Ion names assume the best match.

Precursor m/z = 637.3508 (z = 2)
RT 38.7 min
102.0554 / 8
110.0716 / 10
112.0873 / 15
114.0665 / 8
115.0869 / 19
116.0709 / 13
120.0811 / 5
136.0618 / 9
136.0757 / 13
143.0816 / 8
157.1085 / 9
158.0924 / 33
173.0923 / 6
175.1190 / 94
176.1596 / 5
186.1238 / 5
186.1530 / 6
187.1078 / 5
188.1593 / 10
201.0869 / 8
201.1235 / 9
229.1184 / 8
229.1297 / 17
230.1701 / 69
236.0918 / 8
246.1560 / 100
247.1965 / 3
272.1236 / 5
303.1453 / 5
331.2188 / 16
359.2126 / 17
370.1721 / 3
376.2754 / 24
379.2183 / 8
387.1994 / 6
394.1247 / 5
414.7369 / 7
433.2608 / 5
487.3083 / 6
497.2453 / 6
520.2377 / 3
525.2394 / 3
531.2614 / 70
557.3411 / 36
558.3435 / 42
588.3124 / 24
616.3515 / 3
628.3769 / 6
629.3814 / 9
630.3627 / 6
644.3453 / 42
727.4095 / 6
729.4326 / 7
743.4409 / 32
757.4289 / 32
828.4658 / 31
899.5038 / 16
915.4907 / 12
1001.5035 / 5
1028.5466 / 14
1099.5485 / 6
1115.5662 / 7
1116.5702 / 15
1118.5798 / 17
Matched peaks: 246.16 is y2, 175.12 is y1, 531.26 is b3, 230.17 is tag ion, 644.35 is b4, 158.09 is y1-NH3, 757.43 is b5, 743.44 is y7, 828.47 is b6, 115.09 is AA-CO internal, 229.13 is y2-NH3, 359.21 is b1, 331.22 is a1, 899.50 is b7, 112.09 is R-NH3 immonium, 1028.55 is b8, 915.49 is y9, 201.12 is DL-CO internal, 157.11 is y1-H2O, 229.12 is DL internal, 143.08 is AA internal, 102.06 is E immonium, 201.09 is AQ[Deamidated] internal, 729.43 is a5, 630.36 is y6, 173.09 is AQ[Deamidated]-CO internal, 272.12 is AAQ[Deamidated] internal, 616.35 is a4
Candidate peptides:
  [TMT6plex]-EGDLLAAQ[Deamidated]AR [0.99]
PTMs: a TMT 6/10/11-plex tag on the N-terminus and deamidation on Q8
Theoretical neutral mass: 1272.6877 Da
Mass error: -0.5 ppm
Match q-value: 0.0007
Protein match: Prelamin-A/C (Lmna, P48678)
Protein positions: 124-133
Residues the ladder does not order: G2-D3

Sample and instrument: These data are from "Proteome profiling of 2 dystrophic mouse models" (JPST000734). The biological material was derived from Mus musculus. Sample details: strain: C57BL/6 background; material: tibialis anterior muscle; health: mixed: healthy and Duchenne muscular dystrophy models; time: 16 weeks of age; multiplexed genotypes: wild type, mdx, mdx52 (3 mice each); fraction: IEF fraction 19. Digestion protease: trypsin. Instrument used: Q Exactive. Fragmentation used: HCD.